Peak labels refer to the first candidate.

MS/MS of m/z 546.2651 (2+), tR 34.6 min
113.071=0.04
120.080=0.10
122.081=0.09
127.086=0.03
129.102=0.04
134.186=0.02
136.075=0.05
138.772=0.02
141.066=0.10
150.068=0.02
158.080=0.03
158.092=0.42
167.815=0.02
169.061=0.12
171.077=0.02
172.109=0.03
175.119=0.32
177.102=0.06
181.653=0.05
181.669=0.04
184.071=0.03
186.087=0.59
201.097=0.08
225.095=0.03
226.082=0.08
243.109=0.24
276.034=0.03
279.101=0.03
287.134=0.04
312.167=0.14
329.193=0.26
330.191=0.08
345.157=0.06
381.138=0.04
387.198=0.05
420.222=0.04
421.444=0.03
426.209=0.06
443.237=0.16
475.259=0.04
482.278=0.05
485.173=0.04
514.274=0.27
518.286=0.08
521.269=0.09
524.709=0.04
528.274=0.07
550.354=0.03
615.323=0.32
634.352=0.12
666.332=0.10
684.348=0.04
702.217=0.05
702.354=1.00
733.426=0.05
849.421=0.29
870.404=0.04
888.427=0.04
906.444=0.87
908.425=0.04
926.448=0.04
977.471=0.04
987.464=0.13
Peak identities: 175.119 (y1 +R), 329.193 (y3 +PG), 443.237 (y4 +N), 514.274 (y5 +A), 615.323 (y6 +T), 702.354 (y7 +S), 849.421 (y8 +F), 906.444 (y9 +G), 977.471 (y10 +A), 186.087 (b2 +NA), 243.109 (b3 +G), 312.167 (y3-NH3), 426.209 (y4-NH3), 684.348 (y7-H2O), 888.427 (y9-H2O), 169.061 (b2-NH3), 225.095 (b3-H2O), 226.082 (b3-NH3), 158.092 (a2), 287.134 (TAN internal), 120.080 (imm(F))
Hits:
1. NAGFSTANPGR (prob. 99%)
Modifications: none | Elemental formula: C45H70N16O16 | Calculated mass: 1090.5156 Da | Intensity explained: 72% | Bonds covered: 9 of 10 | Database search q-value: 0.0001 | Protein match: Trehalose synthase/amylase TreS (treS, P9WQ19) | Position in protein: 443-453 | Stretches of unproven order: P9-G10

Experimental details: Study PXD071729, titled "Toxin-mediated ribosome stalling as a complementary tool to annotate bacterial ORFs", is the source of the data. Taxon: Mycobacterium tuberculosis H37Rv. Protease for the digest: trypsin. Acquisition was done on Orbitrap Eclipse.